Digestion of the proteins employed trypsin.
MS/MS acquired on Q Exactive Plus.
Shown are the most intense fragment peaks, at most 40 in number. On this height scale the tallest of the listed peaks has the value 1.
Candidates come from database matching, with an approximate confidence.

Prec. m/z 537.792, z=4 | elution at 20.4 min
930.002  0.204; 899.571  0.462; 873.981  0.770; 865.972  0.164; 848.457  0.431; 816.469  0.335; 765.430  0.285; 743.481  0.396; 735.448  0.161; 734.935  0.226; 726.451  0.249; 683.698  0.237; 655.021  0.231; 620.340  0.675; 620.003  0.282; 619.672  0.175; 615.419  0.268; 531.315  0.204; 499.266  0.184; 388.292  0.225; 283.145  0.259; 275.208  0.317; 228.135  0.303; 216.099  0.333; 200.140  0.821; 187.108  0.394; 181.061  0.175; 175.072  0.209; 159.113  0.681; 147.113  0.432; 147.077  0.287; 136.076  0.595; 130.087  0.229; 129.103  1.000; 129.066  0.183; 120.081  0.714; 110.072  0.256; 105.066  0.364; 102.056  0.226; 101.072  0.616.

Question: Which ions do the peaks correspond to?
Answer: [(101.072, "immonium Q"), (129.103, "y1-H2O"), (130.087, "y1-NH3"), (136.076, "immonium Y"), (147.113, "y1"), (159.113, "a2"), (187.108, "b2"), (275.208, "y2"), (388.292, "y3"), (615.419, "y5"), (683.698, "y18^3+"), (726.451, "y6-NH3"), (734.935, "y13^2+"), (743.481, "y6"), (816.469, "y14^2+"), (873.981, "y15^2+"), (899.571, "y8")]

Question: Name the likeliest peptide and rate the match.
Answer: {"VSSQDYGRDLQGVQNLLKK": "99%"}

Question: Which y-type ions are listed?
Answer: y1, y2, y3, y5, y6, y8, y13, y14, y15 and y18.